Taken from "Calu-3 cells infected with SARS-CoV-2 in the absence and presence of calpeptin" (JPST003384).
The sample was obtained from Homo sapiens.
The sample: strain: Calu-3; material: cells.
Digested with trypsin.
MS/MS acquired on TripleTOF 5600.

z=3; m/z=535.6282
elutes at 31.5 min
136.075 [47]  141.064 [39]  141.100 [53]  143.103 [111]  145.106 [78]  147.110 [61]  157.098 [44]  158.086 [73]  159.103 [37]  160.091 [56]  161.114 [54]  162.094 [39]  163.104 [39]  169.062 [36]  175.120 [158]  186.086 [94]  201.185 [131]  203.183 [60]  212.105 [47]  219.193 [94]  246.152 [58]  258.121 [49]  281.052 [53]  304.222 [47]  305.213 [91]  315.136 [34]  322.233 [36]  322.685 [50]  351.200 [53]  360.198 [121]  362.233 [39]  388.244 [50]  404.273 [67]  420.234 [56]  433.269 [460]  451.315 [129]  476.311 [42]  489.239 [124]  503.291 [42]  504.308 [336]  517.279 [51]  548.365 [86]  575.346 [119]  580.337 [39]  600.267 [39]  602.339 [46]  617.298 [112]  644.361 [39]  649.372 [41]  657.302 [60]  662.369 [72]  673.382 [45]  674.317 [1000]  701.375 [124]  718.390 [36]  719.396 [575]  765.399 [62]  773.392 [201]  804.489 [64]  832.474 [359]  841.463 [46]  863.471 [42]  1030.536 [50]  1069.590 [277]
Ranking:
- [iTRAQ8plex]-QAASGLVGQENAR | almost certain
Modifications: an iTRAQ 8-plex tag on the N-terminus
Elemental formula: C59[13C]7H113N22[15N]O23
Matched intensity: 63%
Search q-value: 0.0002
Source protein: RuvB-like 1 (RUVBL1, Q9Y265)
Residues: 34-46
Fragment assignments: 175.120: y1; 246.152: y2; 360.198: y3; 489.239: y4; 617.298: y5; 674.317: y6; 773.392: y7; 1030.536: y10; 433.269: b1; 504.308: b2; 575.346: b3; 662.369: b4; 719.396: b5; 832.474: b6; 600.267: y5-NH3; 657.302: y6-NH3; 644.361: b4-H2O; 701.375: b5-H2O; 476.311: a2; 804.489: a6; 157.098: internal VG; 186.086: internal GQ; 305.213: tag ion